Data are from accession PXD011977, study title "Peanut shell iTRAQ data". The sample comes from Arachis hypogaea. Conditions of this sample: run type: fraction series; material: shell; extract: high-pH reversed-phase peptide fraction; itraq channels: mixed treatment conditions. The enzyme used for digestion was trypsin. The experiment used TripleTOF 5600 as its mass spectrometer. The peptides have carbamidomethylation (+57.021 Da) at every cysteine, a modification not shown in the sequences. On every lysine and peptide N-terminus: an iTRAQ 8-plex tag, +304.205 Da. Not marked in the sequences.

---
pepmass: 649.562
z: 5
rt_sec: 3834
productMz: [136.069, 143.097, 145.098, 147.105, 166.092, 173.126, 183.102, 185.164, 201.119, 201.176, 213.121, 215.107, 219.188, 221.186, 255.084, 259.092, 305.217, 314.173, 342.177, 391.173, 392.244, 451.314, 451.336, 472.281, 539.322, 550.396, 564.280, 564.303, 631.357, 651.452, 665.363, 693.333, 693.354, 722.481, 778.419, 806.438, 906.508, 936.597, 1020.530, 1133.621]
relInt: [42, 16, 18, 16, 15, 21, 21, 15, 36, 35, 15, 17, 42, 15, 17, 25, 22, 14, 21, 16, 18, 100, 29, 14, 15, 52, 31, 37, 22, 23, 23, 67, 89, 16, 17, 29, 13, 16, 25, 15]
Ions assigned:
  451.314 y1
  550.396 y2
  651.452 y3
  722.481 y4
  936.597 y6
  392.244 b1
  564.303 b3
  693.333 b4
  806.438 b5
  1020.530 b7
  1133.621 b8
  314.173 VVD internal
  305.217 tag ion
Candidate peptides:
* SGDEIVDINNLEEYISLVVDATVK, probability 0.90
Modifications: only the fixed ones
Share of listed intensity explained: 40%
Measured neutral mass: 3242.774 Da